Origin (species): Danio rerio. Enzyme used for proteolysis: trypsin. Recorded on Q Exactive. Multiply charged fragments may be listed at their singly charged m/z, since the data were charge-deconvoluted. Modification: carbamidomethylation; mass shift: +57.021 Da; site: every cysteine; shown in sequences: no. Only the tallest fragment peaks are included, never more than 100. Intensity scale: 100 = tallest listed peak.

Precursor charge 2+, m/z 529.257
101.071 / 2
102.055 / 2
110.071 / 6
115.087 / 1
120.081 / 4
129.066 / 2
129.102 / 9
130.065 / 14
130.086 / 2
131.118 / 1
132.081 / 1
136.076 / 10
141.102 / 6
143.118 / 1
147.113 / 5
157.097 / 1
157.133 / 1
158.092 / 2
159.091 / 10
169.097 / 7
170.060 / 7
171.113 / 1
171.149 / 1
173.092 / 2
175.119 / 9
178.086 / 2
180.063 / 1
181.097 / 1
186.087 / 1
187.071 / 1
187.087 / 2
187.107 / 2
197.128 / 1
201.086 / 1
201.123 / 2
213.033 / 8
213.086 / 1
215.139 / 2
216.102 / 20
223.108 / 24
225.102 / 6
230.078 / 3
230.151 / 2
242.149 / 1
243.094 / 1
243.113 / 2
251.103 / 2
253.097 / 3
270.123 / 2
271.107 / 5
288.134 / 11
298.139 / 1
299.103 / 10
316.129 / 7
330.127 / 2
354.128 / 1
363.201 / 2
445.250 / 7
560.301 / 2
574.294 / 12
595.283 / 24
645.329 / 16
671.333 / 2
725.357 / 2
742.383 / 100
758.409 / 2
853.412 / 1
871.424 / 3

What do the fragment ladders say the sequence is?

Converting the precursor at m/z 529.257 (2+) to neutral mass gives 1056.499 Da.

y series, read from the C-terminus, starting from water plus a proton (19.018):
y1 175.119: +156.101 = R
y? 445.250: +270.131 = a gap that fits N + R (order open)
y? 574.294: +129.044 = E
y? 645.329: +71.035 = A
y? 742.383: +97.054 = P
y? 871.424: +129.041 = E
Step from the final y ion to the whole peptide (MH+): 186.08 = W

From these steps alone: WEPAE(270.131 Da)R.

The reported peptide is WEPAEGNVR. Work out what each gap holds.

- GNV: calculated 270.133, observed 270.131
The peptide's calculated mass is 1056.499 Da.

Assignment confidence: 99%
Ion assignments:
175.119	y(1)
445.250	y(4)
574.294	y(5)
645.329	y(6)
742.383	y(7)
871.424	y(8)
316.129	b(2)
158.092	y(1)-NH3
725.357	y(7)-NH3
853.412	y(8)-H2O
288.134	a(2)
141.102	internal PA-CO
169.097	internal PA
173.092	internal AE-CO
187.071	internal EG
201.086	internal AE
298.139	internal EPA
102.055	E immonium
159.091	W immonium